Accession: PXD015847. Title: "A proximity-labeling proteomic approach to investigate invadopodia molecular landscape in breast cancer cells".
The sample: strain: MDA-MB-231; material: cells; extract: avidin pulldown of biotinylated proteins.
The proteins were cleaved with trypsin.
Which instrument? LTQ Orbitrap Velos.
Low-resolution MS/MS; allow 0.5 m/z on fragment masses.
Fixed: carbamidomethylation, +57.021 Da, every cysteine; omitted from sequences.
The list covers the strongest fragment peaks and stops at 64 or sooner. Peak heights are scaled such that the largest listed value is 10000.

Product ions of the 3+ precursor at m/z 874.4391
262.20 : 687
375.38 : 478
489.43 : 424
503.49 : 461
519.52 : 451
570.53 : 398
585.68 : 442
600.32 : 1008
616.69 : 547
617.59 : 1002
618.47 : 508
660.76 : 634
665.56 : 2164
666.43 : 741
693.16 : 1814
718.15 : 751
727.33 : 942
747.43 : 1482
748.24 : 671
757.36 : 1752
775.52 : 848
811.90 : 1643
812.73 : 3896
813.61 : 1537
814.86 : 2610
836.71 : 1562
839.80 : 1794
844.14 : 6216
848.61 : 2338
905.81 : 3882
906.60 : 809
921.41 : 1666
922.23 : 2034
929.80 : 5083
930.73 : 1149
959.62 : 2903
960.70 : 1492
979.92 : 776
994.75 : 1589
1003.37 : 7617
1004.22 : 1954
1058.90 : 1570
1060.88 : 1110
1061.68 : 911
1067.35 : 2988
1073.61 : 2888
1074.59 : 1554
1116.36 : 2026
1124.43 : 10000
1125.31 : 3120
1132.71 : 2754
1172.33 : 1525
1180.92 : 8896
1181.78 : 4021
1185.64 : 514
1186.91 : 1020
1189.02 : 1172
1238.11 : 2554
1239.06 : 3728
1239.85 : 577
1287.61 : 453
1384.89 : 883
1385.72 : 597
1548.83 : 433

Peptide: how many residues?
The peptide is 23 residues long.

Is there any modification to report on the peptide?
Yes, as follows: oxidation on M3 and oxidation on M18.

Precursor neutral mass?
That works out to 2620.295 Da: (m/z − 1.00728) × 3.

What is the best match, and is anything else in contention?
NIM(ox)LEQDIAGRQSSINAM(ox)NEKVK
ID confidence: 0.98

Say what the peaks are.
375.38 b3 | 503.49 y4 | 600.32 y5-17 or b5-17 | 617.59 y5 or b5 | 693.16 b12^2 | 727.33 b6-18 | 747.43 y6-17 | 748.24 y6-17 13C | 836.71 y22^3 or b15^2 | 929.80 b17^2 | 1003.37 y18^2 or b18^2 | 1067.35 y19^2 | 1073.61 a10 | 1124.43 b20^2 or y20^2 | 1132.71 y10-17 | 1238.11 b22^2

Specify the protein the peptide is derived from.
Dystonin (DST, Q03001), residues 4200 to 4222.

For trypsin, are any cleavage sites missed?
Yes; the enzyme missed 2, after R11 and K21.

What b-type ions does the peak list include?
b3, b12, b17 and b22.